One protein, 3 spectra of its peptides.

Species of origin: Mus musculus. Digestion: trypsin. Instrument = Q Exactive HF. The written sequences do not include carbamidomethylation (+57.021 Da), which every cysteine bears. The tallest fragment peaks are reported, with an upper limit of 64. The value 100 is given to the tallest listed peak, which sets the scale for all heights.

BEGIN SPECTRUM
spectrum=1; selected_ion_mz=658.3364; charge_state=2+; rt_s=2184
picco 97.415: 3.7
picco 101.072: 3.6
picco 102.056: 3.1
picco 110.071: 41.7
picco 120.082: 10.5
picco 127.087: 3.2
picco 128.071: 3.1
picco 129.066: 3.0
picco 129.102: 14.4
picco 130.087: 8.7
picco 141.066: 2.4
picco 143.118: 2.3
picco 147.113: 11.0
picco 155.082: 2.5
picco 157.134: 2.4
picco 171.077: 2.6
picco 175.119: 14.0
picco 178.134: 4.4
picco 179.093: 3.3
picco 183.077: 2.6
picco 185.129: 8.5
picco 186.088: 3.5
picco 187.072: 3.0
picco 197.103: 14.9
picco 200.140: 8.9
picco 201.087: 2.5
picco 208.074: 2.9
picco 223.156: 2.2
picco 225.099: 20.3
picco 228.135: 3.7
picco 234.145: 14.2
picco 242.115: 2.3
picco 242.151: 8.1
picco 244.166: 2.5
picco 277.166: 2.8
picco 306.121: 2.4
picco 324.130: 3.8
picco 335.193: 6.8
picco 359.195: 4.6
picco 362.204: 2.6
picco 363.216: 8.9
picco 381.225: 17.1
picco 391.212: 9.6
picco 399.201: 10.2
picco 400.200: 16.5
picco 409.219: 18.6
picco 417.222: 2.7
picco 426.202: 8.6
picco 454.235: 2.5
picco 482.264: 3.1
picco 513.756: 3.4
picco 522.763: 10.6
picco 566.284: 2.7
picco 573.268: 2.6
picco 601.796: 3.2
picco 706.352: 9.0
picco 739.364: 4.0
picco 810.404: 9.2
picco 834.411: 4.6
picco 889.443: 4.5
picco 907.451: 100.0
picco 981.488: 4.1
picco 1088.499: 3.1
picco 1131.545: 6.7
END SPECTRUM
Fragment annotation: 101.072 [imm. Q]; 102.056 [imm. E]; 110.071 [imm. H]; 120.082 [imm. F]; 129.102 [y1-H2O]; 130.087 [y1-NH3]; 147.113 [y1]; 157.134 [a2]; 183.077 [int AE-H2O]; 185.129 [b2]; 197.103 [int SH-CO]; 201.087 [int AE]; 225.099 [int SH]; 234.145 [y2]; 244.166 [a3]; 335.193 [y3]; 381.225 [a4]; 391.212 [b4-H2O]; 409.219 [b4]; 426.202 [int PAEQ]; 454.235 [y8^2]; 482.264 [y4]; 513.756 [y9-H2O^2]; 522.763 [y9^2]; 566.284 [y10^2]; 573.268 [int PAEQF]; 601.796 [y11^2]; 706.352 [b7]; 739.364 [y6]; 810.404 [y7]; 834.411 [b8]; 889.443 [y8-H2O]; 907.451 [y8]; 981.488 [b9]; 1131.545 [y10]
Peptide: IASHPAEQFTSK (prob. 99%)

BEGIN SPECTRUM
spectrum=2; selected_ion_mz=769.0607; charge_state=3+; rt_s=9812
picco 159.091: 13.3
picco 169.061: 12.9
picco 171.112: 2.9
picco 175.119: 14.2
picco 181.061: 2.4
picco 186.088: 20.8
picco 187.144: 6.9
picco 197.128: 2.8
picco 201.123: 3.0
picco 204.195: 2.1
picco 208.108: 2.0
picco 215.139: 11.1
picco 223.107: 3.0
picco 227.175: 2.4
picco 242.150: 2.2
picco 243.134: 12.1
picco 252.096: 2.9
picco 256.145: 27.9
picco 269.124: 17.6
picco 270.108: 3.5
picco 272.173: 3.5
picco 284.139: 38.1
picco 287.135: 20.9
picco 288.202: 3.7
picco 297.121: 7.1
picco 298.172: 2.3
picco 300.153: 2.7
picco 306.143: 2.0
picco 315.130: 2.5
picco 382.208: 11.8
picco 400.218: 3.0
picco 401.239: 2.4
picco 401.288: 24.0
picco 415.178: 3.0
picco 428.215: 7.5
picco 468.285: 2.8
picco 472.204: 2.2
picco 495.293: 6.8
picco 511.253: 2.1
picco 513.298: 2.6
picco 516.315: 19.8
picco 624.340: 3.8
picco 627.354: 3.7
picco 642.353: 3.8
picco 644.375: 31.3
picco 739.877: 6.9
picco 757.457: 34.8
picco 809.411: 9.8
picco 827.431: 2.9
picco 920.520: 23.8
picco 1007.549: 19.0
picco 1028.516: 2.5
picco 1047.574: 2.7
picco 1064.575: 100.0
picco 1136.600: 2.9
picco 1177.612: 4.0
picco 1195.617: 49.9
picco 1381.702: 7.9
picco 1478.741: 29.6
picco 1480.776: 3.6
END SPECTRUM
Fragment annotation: 159.091 [imm. W]; 169.061 [b2-NH3]; 175.119 [y1]; 186.088 [b2]; 187.144 [int TL-CO]; 197.128 [int TL-H2O]; 215.139 [int TL]; 227.175 [int LL]; 242.150 [int LQ]; 243.134 [int LE]; 256.145 [int PW-CO]; 269.124 [b3-H2O]; 270.108 [b3-NH3]; 284.139 [int PW]; 287.135 [b3]; 288.202 [y2]; 297.121 [int EGQ-H2O]; 315.130 [int EGQ]; 382.208 [b4-H2O]; 400.218 [b4]; 401.288 [y3]; 415.178 [int PWM]; 428.215 [int LEGQ]; 472.204 [int PWMG]; 495.293 [b5-H2O]; 513.298 [b5]; 516.315 [y4]; 624.340 [b6-H2O]; 627.354 [y5-NH3]; 642.353 [b6]; 644.375 [y5]; 739.877 [y12^2]; 757.457 [y6]; 809.411 [b8-H2O]; 827.431 [b8]; 920.520 [y7]; 1007.549 [y8]; 1064.575 [y9]; 1177.612 [y10-H2O]; 1195.617 [y10]; 1381.702 [y11]; 1478.741 [y12]
Peptide: GQTLLEGQPWMGSYLQDLLR (prob. 99%)

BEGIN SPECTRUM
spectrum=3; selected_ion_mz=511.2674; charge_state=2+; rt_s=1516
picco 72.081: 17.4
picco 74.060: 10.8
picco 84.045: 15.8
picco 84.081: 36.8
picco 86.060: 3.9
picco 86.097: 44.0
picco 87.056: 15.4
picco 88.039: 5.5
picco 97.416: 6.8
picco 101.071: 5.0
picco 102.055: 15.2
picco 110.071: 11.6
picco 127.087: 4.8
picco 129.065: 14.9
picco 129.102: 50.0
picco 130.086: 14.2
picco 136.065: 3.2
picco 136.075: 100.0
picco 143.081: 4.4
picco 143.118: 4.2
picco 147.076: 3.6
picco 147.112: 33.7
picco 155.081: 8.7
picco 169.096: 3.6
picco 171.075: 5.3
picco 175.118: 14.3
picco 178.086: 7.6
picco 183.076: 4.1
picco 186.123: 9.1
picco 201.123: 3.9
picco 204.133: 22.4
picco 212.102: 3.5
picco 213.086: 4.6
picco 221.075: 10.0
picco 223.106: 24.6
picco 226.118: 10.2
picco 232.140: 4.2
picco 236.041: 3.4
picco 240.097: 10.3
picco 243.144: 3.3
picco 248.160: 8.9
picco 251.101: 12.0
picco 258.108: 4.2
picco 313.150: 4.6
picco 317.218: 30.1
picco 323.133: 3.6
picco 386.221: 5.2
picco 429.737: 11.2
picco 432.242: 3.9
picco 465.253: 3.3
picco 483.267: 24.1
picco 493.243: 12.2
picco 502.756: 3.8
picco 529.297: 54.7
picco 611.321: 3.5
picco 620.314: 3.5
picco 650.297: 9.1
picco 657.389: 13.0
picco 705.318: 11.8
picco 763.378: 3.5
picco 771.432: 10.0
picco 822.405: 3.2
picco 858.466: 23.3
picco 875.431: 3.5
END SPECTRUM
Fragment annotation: 84.081 [imm. K-NH3]; 86.097 [imm. L/I]; 87.056 [imm. N]; 88.039 [imm. D]; 129.102 [y1-H2O]; 130.086 [y1-NH3]; 136.075 [imm. Y]; 147.112 [y1]; 186.123 [y2-H2O]; 204.133 [y2]; 213.086 [int PD]; 223.106 [a2]; 243.144 [int NK]; 251.101 [b2]; 317.218 [y3]; 386.221 [y7^2]; 429.737 [y8^2]; 432.242 [y4]; 493.243 [b4]; 502.756 [precursor-NH3^2]; 529.297 [y5]; 657.389 [y6]; 705.318 [b6]; 771.432 [y7]; 858.466 [y8]; 875.431 [b8]
Peptide: YSNKPDLGK (prob. 99%)

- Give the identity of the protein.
  Collagen alpha-6(VI) chain (Col6a6, Q8C6K9).